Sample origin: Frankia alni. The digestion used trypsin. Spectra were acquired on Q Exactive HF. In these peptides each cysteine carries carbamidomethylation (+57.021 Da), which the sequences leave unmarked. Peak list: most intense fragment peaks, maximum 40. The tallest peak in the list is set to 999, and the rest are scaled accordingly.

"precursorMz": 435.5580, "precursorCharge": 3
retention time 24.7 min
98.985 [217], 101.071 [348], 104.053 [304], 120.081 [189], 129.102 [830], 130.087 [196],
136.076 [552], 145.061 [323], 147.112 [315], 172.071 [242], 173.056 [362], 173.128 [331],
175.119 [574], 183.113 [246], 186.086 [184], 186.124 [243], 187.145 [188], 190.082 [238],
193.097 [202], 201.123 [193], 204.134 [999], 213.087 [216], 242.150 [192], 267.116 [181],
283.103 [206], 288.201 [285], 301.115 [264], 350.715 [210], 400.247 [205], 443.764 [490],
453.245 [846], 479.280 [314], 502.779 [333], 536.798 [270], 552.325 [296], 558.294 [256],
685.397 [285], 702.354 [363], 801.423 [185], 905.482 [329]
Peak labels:
y1+	147.112
y2+	204.134
y6+	685.397
y8+	905.482
y8++	453.245
y9++	502.779
b2+	173.056
b3+	301.115
y1-H2O+	129.102
y1-NH3+	130.087
y2-H2O+	186.124
y10-NH3++	558.294
b3-H2O+	283.103
a2+	145.061
internal-GQ	186.086
internal-PD	213.087
imm(Q)	101.071
imm(Y)	136.076
Peptide candidates:
- DGQVGYLRPDGK (very strong, 99%)
Modified residues: none | Chemical formula: C56H89N17O19 | Calculated monoisotopic mass: 1303.6521 Da | Explained intensity: 55% | Protein match: S-adenosylmethionine synthase (metK, Q0RF87) | Residues: 166-177